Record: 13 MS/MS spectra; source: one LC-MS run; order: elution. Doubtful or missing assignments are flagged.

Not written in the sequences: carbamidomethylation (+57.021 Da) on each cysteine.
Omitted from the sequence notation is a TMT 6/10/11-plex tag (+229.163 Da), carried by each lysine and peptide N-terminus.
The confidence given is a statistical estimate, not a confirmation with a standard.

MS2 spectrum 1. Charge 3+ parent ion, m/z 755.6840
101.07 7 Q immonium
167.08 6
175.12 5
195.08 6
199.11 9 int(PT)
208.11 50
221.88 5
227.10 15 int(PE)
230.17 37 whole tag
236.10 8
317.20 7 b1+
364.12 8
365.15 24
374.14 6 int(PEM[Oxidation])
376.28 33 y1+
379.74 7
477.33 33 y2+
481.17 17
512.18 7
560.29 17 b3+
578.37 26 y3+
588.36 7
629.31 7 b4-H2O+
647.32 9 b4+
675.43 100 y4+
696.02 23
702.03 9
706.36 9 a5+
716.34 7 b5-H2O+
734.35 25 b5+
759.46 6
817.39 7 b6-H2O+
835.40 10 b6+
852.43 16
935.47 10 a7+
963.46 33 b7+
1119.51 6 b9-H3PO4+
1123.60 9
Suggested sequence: SENSSTQSS[Phospho]PEM[Oxidation]PTTK
Probability correct: 80%
Not ruled out: SENSSTQS[Phospho]SPEM[Oxidation]PTTK (20%)
The doubt is over which residue is modified.
Organism: Mus musculus
Precursor neutral mass: 2264.030 Da

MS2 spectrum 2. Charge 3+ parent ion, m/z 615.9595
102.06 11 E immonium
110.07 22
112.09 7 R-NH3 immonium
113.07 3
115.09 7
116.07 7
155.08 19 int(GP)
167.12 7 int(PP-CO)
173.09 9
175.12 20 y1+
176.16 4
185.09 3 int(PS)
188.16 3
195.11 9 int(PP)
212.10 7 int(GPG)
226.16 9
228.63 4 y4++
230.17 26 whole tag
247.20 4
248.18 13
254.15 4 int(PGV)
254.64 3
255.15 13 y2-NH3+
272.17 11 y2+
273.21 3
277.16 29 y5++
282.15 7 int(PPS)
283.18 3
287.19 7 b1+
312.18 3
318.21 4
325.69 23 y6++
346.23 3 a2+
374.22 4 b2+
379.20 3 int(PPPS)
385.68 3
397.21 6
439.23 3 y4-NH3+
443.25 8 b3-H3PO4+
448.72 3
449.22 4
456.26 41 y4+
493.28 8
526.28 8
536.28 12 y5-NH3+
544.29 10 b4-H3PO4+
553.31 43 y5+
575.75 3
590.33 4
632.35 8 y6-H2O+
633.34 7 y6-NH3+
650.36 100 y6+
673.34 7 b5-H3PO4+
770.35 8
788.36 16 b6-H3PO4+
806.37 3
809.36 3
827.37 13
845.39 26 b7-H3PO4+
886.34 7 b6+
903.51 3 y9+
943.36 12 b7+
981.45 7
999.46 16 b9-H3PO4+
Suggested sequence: GSS[Phospho]TEDGPGVPPPSPR
Probability correct: 70%
Not ruled out: GSST[Phospho]EDGPGVPPPSPR (25%)
The doubt is over which residue is modified.
Organism: Mus musculus
Precursor neutral mass: 1844.857 Da

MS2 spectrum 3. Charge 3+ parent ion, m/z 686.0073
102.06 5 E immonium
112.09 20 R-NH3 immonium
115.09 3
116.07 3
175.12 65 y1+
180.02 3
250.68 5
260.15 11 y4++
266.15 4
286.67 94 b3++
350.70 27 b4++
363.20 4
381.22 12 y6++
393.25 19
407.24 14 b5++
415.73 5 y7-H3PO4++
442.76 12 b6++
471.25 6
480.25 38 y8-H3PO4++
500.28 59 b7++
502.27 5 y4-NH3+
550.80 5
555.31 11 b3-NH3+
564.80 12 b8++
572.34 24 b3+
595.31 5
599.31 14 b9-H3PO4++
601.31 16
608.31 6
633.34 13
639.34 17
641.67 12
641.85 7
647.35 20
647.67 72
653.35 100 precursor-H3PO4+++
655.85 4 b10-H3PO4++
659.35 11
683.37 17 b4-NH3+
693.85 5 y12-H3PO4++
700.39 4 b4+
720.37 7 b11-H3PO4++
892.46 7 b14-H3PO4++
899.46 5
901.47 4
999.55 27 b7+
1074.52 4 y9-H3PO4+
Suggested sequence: RADQLADES[Phospho]LESTRR
Probability correct: 99%
Not ruled out: none
Mass error: +2.5 ppm
Organism: Mus musculus
Precursor neutral mass: 2055.000 Da
Order not fixed by the main ion series: R1-D3, L10-E11, S12-R14

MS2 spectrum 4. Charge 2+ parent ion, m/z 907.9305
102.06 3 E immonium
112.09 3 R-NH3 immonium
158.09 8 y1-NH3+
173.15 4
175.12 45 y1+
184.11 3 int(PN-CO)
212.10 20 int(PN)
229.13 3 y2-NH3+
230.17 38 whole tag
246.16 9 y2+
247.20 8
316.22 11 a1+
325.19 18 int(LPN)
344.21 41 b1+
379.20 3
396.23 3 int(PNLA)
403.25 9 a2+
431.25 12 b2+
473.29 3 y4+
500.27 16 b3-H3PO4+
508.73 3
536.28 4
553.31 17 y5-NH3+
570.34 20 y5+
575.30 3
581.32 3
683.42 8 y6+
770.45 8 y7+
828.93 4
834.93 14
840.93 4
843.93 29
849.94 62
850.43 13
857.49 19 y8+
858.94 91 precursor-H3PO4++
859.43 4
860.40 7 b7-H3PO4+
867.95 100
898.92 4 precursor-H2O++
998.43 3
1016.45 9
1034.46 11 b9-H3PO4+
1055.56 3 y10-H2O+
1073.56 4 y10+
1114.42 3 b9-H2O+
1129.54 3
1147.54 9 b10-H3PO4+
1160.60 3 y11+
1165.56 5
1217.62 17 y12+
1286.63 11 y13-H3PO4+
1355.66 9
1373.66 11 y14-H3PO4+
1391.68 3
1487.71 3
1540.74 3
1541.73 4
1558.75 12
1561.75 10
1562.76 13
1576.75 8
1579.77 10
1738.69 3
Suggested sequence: NSS[Phospho]GSSESSLPNLAR
Probability correct: 95%
Not ruled out: none
Mass error: +3.0 ppm
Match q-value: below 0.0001
Organism: Mus musculus
Precursor neutral mass: 1813.846 Da
Order not fixed by the main ion series: S6-E7, N12-L13

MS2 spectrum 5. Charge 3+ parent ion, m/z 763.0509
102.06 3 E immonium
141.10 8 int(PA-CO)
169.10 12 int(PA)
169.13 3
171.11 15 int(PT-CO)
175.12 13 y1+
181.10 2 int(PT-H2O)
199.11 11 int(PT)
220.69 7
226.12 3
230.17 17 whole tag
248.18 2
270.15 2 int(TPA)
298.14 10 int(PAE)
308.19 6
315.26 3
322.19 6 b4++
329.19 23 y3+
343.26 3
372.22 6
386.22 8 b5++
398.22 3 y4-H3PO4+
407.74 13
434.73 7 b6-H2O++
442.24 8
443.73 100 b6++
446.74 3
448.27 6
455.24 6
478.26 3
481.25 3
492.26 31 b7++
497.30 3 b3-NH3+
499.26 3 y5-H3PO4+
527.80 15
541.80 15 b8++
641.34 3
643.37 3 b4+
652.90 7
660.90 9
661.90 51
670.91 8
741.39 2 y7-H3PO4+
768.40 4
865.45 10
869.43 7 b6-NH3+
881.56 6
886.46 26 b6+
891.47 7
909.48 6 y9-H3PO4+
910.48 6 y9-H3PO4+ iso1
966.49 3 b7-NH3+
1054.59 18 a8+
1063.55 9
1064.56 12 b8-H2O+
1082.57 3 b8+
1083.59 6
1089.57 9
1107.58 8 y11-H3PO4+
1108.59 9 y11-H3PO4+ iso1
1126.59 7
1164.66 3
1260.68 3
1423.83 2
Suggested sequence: RAGEQDPVPTPAELTS[Phospho]PGR
Probability correct: 90%
Not ruled out: RAGEQDPVPTPAELT[Phospho]SPGR (5%)
The doubt is over which residue is modified.
Mass error: +4.4 ppm
Organism: Mus musculus
Precursor neutral mass: 2286.131 Da
Order not fixed by the main ion series: R1-E4, P9-S16, P17-G18

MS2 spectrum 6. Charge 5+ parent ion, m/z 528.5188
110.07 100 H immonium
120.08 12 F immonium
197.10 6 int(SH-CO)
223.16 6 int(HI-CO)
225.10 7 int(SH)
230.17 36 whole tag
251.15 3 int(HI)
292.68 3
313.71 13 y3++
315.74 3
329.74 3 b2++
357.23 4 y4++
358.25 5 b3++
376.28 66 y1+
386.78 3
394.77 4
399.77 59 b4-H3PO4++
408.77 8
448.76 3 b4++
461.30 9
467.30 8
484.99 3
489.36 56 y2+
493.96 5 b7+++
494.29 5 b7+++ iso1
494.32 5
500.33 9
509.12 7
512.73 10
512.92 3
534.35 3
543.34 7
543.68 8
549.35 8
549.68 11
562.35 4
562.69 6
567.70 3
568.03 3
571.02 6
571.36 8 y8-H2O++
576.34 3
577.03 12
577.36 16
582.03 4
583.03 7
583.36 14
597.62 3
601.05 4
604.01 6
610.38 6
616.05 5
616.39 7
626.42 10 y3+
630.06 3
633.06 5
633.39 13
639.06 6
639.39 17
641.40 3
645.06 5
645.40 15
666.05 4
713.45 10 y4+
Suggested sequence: AKGT[Phospho]PEKVFTVSHIK
Probability correct: 90%
Not ruled out: AKGTPEKVFT[Phospho]VSHIK (5%)
The doubt is over which residue is modified.
Mass error: +5.5 ppm
Organism: Mus musculus
Precursor neutral mass: 2637.558 Da
Order not fixed by the main ion series: A1-K2, P5-K7, V8-V11

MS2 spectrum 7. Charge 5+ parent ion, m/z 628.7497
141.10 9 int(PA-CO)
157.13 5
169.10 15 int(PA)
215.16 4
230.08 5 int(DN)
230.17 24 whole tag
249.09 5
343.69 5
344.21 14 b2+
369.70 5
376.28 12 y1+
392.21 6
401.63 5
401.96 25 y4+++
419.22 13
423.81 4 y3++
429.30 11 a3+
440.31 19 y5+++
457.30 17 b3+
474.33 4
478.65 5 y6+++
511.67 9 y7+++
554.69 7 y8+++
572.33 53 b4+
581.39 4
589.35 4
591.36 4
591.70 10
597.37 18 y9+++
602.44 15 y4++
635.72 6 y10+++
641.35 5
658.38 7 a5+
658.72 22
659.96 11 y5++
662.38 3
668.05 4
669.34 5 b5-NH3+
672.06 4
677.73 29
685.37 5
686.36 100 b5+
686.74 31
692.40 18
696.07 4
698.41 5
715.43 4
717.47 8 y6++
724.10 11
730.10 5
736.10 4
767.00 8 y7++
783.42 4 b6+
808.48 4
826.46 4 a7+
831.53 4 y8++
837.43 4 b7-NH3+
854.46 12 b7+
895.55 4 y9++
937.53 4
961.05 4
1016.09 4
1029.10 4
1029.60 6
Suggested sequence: GGIDNPAIT[Phospho]SDQEVDDKKIK
Probability correct: 55%
Not ruled out: GGIDNPAITS[Phospho]DQEVDDKKIK (45%)
The doubt is over which residue is modified.
Organism: Mus musculus
Precursor neutral mass: 3138.712 Da

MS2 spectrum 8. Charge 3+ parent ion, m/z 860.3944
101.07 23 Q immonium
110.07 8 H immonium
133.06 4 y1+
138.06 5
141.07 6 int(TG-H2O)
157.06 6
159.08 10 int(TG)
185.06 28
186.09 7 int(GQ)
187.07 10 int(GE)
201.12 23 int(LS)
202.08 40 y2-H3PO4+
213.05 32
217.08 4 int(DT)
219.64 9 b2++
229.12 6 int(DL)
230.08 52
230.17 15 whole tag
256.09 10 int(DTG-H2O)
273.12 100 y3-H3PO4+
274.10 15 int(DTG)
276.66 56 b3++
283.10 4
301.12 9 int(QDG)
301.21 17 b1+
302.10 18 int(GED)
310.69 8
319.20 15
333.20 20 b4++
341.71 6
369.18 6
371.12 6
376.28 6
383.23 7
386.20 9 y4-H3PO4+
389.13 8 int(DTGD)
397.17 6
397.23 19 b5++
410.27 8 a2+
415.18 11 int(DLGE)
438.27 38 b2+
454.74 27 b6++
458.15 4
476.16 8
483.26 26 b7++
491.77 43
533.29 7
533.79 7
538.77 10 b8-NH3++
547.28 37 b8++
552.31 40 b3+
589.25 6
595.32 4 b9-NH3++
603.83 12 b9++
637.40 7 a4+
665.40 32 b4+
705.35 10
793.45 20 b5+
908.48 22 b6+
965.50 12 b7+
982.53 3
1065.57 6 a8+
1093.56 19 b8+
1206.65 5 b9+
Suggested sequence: AHNLQDGQLSDTGDLGEDIAS[Phospho]N
Probability correct: 98%
Not ruled out: none
Mass error: +8.8 ppm
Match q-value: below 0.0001
Organism: Mus musculus
Precursor neutral mass: 2578.161 Da
Order not fixed by the main ion series: S10-S21

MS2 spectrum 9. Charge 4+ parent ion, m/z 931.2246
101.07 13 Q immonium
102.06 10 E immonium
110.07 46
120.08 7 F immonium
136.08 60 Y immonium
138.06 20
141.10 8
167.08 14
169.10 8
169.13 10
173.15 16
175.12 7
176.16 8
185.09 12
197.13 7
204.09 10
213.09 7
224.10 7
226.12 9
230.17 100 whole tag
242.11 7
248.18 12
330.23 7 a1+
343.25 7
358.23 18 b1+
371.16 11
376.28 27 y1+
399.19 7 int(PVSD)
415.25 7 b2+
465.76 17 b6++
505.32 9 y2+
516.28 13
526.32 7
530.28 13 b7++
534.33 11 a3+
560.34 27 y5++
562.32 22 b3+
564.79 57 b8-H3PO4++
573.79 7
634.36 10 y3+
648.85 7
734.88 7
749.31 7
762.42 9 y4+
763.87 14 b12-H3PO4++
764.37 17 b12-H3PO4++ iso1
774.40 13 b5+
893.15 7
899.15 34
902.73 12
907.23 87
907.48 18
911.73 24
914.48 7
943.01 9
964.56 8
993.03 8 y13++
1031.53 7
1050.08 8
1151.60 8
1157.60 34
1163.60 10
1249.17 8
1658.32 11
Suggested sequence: QGFPDRES[Phospho]PVSDLTSTGLYQDKQEEK
Probability correct: 90%
Not ruled out: QGFPDRESPVS[Phospho]DLTSTGLYQDKQEEK (5%)
The doubt is over which residue is modified.
Mass error: +5.4 ppm
Organism: Mus musculus
Precursor neutral mass: 3720.869 Da
Order not fixed by the main ion series: P4-D5, S8-L13, T14-D21

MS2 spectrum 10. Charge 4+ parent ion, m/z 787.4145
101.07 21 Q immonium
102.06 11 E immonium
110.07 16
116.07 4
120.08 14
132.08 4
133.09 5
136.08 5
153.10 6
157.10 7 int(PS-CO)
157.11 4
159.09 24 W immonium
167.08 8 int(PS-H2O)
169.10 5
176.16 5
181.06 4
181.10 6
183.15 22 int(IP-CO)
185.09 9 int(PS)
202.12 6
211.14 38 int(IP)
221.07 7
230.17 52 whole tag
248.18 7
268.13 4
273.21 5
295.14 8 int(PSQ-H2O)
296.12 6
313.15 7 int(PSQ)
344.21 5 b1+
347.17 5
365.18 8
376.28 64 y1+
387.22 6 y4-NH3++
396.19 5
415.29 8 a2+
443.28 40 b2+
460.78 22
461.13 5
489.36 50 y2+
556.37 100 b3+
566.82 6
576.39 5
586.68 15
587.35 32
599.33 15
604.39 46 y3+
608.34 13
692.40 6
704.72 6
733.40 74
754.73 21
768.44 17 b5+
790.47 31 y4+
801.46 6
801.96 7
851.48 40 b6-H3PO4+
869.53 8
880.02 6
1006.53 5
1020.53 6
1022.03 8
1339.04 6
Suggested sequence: NVIPDT[Phospho]PPSTPLVPSQTSSEWDIK
Probability correct: 80%
Not ruled out: anything else (20%)
Precursor neutral mass: 3145.629 Da

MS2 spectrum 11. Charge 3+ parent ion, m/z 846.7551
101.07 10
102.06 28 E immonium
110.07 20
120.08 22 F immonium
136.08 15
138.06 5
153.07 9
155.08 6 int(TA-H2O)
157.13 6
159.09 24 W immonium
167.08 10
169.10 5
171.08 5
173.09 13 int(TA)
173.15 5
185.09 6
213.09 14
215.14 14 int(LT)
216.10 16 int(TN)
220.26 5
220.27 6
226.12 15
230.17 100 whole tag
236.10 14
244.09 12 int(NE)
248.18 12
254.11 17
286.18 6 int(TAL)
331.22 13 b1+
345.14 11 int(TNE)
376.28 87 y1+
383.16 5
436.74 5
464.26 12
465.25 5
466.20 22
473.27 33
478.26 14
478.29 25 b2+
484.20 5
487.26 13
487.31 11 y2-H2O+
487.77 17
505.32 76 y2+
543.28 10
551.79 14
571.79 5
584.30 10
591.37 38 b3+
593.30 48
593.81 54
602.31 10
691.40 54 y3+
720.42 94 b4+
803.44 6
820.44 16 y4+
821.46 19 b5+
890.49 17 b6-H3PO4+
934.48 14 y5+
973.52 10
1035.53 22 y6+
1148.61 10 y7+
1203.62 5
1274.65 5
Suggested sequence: TFLETS[Phospho]TETALTNEWEK
Probability correct: 70%
Not ruled out: TFLETST[Phospho]ETALTNEWEK (20%); TFLETSTET[Phospho]ALTNEWEK (5%)
The doubt is over which residue is modified.
Organism: Mus musculus
Precursor neutral mass: 2537.243 Da

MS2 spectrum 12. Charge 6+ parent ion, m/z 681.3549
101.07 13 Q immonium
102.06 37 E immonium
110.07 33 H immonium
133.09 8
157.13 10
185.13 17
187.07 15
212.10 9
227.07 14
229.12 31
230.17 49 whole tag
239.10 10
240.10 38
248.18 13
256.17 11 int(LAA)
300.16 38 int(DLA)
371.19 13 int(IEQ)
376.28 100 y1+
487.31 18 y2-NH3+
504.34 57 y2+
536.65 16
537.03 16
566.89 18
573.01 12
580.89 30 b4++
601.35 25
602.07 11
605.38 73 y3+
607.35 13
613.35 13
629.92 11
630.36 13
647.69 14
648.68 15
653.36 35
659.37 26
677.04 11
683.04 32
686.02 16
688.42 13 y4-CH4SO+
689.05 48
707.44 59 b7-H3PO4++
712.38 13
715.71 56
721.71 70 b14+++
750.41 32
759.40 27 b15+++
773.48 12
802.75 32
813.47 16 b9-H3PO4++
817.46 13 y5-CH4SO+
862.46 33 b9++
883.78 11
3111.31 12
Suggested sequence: KKSEPSS[Phospho]PDHGSSAIEQDLAALDAEM[Oxidation]TQK
Probability correct: 75%
Not ruled out: KKSEPS[Phospho]SPDHGSSAIEQDLAALDAEM[Oxidation]TQK (15%)
The doubt is over which residue is modified.
Precursor neutral mass: 4082.086 Da

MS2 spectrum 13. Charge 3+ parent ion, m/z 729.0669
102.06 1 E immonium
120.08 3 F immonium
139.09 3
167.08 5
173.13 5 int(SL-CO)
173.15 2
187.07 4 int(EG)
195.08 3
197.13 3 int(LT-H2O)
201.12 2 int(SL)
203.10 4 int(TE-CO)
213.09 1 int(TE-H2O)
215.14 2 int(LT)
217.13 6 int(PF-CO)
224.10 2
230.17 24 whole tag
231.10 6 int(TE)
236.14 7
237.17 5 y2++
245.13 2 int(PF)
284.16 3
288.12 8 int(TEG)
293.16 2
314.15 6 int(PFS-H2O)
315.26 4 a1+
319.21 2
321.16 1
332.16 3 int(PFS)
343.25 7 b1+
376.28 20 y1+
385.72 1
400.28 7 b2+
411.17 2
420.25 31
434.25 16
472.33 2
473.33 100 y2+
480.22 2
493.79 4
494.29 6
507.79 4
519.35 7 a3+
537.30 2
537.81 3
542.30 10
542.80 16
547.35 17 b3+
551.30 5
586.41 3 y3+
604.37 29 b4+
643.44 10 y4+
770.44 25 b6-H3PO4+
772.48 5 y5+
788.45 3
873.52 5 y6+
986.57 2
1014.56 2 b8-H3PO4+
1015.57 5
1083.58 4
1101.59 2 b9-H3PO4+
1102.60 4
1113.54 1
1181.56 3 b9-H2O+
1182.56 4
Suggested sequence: IGFGPS[Phospho]PFSLTEGLPK
Probability correct: 99%
Not ruled out: none
Mass error: +6.9 ppm
Organism: Mus musculus
Precursor neutral mass: 2184.179 Da
Order not fixed by the main ion series: P5-L10

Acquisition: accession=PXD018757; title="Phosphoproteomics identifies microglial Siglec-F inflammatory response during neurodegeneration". Species: Mus musculus. Experimental condition: method: TMT labelled, phosphopeptide enrichment, LC-MS/MS. The peptides come from proteins digested with trypsin. Fragmentation was done with HCD.